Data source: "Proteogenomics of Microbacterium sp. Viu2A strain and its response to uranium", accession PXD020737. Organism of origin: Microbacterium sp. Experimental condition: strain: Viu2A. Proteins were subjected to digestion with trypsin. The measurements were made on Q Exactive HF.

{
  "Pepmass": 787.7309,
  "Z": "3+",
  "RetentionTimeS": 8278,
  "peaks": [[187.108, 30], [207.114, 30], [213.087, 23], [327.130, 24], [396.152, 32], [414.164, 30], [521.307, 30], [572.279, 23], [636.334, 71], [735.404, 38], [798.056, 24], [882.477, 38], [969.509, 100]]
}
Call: SVGQAFLYPDNSLSFVDNFLK
Conf.: highly likely
Molecular formula: C110H161N25O33 | Calculated monoisotopic mass: 2360.1689 Da | Precursor error: +0.8 ppm | Explained intensity: 83% | Bond coverage: 6 of 20 | Measured neutral mass: 2360.171 Da | Residues the ladder does not order: S1-V2, G3-L13, N18-K21
Annotated peaks: 187.108: b2, 213.087: internal-PD, 327.130: internal-PDN, 414.164: internal-PDNS, 521.307: y4, 572.279: b6-H2O, 636.334: y5, 735.404: y6, 882.477: y7, 969.509: y8